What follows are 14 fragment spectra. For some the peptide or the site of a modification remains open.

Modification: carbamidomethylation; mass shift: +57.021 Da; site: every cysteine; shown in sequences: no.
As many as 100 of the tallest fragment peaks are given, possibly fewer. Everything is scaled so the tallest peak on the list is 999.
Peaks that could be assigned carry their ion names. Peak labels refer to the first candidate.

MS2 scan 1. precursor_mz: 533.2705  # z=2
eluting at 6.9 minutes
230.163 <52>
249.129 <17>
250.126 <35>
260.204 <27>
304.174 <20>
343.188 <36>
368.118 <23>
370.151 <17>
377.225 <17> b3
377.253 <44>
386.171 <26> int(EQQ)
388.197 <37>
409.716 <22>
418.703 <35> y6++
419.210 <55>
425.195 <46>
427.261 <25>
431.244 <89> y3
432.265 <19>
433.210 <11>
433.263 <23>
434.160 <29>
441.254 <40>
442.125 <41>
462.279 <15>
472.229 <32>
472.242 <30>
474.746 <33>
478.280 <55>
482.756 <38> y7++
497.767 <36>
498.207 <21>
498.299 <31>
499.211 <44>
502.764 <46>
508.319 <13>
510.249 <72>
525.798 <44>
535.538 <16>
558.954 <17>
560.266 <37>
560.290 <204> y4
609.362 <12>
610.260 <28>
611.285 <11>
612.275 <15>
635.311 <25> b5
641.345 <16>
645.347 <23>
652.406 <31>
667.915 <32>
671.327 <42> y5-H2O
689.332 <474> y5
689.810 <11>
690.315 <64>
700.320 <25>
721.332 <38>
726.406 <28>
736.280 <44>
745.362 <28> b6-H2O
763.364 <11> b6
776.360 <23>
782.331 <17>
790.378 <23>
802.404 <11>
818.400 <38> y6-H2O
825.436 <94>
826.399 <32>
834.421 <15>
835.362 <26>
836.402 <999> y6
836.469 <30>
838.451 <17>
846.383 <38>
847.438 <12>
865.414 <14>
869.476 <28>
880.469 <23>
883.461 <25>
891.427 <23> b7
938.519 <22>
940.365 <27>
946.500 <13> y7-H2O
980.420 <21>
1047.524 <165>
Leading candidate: TKFEEQQR, 99%
Modifications: none | Explained intensity: 48% | Order not fixed by the main ion series: none

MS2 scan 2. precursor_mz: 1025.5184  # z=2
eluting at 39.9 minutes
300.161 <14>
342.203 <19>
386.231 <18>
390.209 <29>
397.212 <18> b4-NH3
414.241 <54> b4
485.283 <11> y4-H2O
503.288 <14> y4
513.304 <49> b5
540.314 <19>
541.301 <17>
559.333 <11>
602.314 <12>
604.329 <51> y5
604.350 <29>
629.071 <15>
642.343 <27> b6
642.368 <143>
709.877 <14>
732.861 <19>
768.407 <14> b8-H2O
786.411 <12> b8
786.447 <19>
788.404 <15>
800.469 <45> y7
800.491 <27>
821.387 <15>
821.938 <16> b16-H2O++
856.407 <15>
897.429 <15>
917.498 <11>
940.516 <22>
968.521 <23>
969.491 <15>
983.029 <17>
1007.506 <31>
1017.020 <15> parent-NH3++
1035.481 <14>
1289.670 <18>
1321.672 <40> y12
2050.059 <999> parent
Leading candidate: DGKLVESGFTTDPVTIENK, 90%
Modifications: none | Explained intensity: 69% | Order not fixed by the main ion series: D1-L4, F9-D12, P13-V14, I16-K19

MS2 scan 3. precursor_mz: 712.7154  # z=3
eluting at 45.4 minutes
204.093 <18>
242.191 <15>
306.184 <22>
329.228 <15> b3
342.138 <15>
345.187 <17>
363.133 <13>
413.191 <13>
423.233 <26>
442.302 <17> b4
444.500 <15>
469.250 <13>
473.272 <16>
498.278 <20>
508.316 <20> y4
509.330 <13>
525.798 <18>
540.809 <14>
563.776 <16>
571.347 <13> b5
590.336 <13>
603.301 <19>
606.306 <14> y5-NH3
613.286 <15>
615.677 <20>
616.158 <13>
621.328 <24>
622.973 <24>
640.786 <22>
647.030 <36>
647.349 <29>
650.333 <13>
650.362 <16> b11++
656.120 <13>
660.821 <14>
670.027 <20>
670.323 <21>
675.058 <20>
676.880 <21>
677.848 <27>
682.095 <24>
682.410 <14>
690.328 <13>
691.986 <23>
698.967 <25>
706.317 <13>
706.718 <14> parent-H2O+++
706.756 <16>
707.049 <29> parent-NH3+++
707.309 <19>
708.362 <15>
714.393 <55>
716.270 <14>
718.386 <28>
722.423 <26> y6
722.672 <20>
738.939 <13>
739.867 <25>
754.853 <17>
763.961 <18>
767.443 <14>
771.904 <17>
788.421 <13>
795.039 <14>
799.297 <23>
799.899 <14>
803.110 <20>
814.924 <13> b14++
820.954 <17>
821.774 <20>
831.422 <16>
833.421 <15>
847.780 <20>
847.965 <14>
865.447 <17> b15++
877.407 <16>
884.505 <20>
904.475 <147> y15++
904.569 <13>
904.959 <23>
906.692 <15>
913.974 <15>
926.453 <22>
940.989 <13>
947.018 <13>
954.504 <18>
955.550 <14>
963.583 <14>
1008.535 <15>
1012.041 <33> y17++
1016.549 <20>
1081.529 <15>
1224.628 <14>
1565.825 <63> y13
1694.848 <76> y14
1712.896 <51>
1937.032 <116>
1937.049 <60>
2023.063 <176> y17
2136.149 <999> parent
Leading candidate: ISKLETLKPCEDVDTLFK, 90%
Modifications: only the fixed ones | Explained intensity: 50% | Order not fixed by the main ion series: S2-K3, T6-E11, V13-D14, L16-K18

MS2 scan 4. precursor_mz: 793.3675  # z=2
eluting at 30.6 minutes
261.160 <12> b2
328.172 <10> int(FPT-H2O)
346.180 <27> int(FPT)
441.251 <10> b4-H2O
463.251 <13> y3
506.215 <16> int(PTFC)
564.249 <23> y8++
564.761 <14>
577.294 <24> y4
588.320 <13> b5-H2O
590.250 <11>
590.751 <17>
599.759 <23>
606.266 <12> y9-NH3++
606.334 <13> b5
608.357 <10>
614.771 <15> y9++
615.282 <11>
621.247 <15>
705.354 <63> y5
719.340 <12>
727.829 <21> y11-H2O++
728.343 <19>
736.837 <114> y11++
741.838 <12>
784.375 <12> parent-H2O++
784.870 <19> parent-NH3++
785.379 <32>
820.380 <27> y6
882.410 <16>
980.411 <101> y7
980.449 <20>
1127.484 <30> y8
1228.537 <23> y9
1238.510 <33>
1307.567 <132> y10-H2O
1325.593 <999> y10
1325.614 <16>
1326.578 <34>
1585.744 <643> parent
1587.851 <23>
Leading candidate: IFPTFCDQNCRK, 99%
Modifications: only the fixed ones | Explained intensity: 88% | Order not fixed by the main ion series: C10-K12

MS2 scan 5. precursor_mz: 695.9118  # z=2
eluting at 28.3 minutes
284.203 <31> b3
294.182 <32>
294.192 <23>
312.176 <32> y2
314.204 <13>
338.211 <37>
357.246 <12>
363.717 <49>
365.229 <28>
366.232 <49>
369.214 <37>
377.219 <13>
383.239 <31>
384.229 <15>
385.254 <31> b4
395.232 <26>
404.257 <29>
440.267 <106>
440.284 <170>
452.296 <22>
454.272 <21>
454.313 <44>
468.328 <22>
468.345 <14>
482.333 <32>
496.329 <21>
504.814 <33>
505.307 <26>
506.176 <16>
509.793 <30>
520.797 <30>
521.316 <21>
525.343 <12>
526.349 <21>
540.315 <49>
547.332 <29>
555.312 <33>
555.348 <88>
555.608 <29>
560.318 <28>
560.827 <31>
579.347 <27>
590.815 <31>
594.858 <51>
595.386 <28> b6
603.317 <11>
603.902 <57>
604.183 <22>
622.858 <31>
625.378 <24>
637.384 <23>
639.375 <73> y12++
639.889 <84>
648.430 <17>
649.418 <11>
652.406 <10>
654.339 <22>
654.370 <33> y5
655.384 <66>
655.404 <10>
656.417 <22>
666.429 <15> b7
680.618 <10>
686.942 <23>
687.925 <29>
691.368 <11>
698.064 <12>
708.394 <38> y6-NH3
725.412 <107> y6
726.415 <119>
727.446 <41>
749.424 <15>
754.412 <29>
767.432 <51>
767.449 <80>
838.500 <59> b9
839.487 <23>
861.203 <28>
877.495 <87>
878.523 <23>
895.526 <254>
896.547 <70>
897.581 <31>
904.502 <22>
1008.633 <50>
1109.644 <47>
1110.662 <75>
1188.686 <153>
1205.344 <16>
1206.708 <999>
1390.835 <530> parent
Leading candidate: IGITLPAATQLHR, 90%
Modifications: none | Explained intensity: 19% | Order not fixed by the main ion series: G2-I3, L5-P6, Q10-L11, H12-R13

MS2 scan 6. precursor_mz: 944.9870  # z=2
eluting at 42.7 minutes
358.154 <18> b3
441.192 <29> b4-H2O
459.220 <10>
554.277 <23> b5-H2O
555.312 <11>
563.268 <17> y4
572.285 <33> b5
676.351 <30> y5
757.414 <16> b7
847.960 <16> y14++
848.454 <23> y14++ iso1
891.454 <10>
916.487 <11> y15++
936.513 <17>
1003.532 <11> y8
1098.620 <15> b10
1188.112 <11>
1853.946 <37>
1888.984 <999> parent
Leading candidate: GHYTIGKEIVDLCLDR, 90%
Modifications: only the fixed ones | Explained intensity: 93% | Order not fixed by the main ion series: T4-I5, G6-K7, I9-V10, C13-R16

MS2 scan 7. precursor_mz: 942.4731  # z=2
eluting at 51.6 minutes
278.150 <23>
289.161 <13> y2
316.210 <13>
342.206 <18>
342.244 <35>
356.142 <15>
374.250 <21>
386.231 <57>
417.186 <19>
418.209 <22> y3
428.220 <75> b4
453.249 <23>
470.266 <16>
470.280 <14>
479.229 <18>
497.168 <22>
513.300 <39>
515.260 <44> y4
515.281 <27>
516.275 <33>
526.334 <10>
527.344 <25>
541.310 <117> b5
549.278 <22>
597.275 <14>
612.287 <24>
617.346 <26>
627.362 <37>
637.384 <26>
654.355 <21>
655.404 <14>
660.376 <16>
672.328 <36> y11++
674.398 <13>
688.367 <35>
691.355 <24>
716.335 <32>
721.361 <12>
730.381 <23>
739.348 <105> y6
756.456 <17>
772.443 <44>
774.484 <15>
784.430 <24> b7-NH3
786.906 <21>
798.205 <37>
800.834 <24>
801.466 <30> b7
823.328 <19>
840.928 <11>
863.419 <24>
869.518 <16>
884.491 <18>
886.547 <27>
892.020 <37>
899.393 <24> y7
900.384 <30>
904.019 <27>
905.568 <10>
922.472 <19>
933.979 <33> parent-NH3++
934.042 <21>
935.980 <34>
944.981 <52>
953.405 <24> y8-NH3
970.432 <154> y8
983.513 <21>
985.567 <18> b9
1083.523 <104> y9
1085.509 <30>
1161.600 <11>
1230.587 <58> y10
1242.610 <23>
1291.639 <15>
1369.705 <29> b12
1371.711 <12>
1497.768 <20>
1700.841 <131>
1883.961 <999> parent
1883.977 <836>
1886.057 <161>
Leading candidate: ALQDLLFLACSHPENR, 75% / ALQDILFLACSHPENR, 25%

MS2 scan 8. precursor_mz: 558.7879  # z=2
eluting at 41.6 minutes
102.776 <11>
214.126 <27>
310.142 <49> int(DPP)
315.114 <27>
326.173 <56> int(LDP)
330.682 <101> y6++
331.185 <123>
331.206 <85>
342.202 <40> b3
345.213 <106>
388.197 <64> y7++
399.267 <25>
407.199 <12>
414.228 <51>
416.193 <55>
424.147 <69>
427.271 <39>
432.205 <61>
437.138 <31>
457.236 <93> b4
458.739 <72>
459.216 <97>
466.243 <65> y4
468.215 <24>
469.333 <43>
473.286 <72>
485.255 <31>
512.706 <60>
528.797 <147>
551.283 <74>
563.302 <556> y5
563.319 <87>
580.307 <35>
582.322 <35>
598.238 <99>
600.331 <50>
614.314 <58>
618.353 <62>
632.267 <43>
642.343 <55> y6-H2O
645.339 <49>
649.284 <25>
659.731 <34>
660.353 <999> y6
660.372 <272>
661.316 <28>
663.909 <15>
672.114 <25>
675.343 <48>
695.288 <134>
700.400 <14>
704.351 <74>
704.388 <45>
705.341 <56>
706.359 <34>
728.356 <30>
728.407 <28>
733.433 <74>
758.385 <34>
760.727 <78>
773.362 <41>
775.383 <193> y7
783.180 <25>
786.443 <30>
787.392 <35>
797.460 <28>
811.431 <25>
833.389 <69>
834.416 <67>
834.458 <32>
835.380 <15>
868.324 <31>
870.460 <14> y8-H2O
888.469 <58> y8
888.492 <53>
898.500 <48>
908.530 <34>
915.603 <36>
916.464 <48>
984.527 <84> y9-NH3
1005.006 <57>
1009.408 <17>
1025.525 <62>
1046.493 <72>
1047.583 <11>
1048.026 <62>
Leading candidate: DILDPPGFSR, 99%
Modifications: none | Explained intensity: 39% | Order not fixed by the main ion series: D1-I2, G7-R10

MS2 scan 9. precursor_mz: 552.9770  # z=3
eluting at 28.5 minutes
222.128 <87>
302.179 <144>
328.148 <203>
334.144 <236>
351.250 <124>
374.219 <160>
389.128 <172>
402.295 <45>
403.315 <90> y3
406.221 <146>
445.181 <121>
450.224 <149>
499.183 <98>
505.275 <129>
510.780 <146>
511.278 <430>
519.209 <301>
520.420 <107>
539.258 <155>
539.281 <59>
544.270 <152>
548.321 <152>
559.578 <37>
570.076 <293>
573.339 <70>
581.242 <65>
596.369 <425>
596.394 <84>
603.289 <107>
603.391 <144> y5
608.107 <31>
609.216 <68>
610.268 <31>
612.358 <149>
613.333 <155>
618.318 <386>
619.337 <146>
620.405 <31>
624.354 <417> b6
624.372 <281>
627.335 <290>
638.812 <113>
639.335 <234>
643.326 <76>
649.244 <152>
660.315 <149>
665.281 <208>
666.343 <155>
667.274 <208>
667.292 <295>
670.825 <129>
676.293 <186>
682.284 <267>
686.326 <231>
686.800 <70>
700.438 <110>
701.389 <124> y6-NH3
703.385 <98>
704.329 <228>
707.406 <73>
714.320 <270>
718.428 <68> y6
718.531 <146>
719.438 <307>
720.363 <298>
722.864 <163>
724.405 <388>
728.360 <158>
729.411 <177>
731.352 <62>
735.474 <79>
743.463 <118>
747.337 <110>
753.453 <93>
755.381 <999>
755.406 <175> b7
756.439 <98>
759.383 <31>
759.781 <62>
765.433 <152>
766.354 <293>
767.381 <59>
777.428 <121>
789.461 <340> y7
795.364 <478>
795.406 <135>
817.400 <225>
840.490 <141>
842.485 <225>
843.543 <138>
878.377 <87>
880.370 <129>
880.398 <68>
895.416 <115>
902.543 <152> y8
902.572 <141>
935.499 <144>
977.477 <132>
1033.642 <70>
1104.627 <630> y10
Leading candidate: DRPAIAMIADAEKKK, 90%
Modifications: none | Explained intensity: 12% | Order not fixed by the main ion series: D1-I5, A11-E12

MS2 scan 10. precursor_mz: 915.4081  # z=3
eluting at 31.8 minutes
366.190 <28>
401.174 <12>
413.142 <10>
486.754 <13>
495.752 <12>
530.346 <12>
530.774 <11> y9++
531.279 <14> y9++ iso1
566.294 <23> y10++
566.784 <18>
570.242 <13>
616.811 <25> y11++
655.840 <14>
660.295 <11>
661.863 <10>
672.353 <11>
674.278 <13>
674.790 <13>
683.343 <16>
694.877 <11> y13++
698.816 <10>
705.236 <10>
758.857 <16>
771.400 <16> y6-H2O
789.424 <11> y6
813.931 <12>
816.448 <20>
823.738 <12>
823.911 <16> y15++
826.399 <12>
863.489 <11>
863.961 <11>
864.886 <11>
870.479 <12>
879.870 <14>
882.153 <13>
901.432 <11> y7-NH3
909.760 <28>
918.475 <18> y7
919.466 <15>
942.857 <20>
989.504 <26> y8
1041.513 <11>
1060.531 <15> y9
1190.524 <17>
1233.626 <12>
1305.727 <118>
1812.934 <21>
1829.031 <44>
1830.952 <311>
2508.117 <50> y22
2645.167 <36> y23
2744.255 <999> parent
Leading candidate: VHEETEEEDEEGVTAAAEEEVREK, 90%
Modifications: none | Explained intensity: 57% | Order not fixed by the main ion series: E3-D9, G12-V13, E19-K24

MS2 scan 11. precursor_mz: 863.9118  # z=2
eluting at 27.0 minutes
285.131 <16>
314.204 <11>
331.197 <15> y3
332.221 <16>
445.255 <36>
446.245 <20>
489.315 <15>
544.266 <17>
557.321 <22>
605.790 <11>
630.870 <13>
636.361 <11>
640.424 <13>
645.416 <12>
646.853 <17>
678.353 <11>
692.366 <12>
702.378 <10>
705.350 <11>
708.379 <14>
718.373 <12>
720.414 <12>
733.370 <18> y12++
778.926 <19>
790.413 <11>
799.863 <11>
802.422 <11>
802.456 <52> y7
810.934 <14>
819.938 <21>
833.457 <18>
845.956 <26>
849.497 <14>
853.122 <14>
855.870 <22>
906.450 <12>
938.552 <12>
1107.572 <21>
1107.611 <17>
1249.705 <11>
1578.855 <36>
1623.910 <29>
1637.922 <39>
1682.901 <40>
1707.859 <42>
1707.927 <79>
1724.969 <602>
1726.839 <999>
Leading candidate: TCYDQKEPIFNPSK, 60% / other, 40%

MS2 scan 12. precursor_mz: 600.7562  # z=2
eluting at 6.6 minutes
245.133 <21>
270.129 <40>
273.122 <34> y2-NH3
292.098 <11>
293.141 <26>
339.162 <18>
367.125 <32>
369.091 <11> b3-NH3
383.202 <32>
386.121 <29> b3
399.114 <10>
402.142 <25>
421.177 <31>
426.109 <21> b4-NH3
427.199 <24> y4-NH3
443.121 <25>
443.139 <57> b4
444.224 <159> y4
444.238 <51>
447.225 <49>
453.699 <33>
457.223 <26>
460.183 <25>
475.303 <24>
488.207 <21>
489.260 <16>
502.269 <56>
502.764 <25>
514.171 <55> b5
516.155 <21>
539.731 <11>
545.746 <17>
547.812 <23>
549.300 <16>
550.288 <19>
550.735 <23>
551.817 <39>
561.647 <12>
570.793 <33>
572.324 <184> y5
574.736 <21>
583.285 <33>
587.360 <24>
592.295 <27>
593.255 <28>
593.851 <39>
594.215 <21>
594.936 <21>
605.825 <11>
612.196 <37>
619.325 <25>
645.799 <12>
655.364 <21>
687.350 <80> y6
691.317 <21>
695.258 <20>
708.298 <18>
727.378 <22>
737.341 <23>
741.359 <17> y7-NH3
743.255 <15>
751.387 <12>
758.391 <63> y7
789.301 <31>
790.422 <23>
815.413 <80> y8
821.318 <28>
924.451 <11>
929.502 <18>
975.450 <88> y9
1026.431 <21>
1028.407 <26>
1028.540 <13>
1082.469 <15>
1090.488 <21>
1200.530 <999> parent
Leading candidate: [Gln->pyro-Glu]-QNCGADKPGDR, 99%
Modifications: cyclisation to pyroglutamate on the N-terminus | Explained intensity: 56% | Order not fixed by the main ion series: Q1-N2, P8-R11

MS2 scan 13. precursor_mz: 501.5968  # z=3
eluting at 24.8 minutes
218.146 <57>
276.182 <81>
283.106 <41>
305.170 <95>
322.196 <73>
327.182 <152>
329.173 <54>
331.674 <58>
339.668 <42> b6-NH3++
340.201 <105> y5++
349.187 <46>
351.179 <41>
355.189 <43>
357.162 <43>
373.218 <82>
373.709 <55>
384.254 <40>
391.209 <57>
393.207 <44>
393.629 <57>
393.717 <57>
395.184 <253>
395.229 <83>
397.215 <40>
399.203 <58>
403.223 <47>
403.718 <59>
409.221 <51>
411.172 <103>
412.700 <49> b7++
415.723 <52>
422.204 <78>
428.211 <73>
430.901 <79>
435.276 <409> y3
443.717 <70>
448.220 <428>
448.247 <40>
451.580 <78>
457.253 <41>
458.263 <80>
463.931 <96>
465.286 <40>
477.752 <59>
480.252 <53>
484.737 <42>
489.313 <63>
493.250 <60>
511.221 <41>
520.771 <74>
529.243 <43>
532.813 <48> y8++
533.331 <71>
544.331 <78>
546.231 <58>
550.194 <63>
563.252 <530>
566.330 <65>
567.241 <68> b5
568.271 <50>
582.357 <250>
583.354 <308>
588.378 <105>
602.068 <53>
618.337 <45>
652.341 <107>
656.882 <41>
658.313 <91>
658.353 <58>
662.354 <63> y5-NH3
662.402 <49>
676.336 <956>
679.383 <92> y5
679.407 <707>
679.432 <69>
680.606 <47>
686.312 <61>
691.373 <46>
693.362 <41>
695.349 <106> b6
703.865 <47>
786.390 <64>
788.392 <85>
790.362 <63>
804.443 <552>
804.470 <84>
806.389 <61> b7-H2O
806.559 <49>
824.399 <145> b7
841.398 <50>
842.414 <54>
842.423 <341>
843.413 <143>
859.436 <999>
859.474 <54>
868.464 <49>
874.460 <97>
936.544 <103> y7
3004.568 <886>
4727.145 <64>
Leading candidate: DGEHKKEPFIFR, 90%
Modifications: none | Explained intensity: 10% | Source protein: Glutathione S-transferase F7 (GSTF7, Q9SRY5) | Position in protein: 38-49 | Taxon: Arabidopsis thaliana | Order not fixed by the main ion series: D1-H4, P8-F9, I10-R12

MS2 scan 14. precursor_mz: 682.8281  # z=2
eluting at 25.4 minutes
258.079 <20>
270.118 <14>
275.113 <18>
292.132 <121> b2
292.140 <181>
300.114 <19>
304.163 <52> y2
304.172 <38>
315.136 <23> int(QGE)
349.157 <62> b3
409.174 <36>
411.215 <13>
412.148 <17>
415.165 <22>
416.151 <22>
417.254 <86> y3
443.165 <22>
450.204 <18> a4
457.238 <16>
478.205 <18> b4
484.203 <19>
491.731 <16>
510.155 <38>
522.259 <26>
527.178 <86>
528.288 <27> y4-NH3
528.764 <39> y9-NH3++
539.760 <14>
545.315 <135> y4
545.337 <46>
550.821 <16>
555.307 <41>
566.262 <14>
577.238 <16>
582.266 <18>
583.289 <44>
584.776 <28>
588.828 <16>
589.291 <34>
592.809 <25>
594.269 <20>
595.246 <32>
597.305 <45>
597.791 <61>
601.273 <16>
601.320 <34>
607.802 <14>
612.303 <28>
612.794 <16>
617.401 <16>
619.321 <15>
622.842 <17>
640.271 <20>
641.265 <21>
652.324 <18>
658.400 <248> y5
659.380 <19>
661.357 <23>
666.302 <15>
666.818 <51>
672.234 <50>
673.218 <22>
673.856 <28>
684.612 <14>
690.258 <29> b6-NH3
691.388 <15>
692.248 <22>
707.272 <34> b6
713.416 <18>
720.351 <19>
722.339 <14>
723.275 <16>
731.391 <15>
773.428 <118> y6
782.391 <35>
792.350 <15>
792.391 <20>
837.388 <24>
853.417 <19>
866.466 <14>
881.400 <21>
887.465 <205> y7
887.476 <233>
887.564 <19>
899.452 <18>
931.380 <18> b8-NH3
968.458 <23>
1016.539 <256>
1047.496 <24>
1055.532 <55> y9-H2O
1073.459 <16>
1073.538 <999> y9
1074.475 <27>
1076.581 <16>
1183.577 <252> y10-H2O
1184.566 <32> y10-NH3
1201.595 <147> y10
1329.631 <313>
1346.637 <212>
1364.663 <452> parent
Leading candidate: YQGENDLQLER, 99%
Modifications: none | Explained intensity: 52% | Source protein: Tubulin beta-8 chain (TUBB8, P29516) | Position in protein: 36-46 | Taxon: Arabidopsis thaliana | Order not fixed by the main ion series: E10-R11

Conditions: The sample material stems from Arabidopsis thaliana. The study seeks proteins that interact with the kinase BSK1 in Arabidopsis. Sample details: material: seedlings; time: 10 days; extract: anti-GFP immunoprecipitation. Proteolysis was carried out with trypsin. Mass spectrometer: timsTOF Pro. Fragmentation method: CID.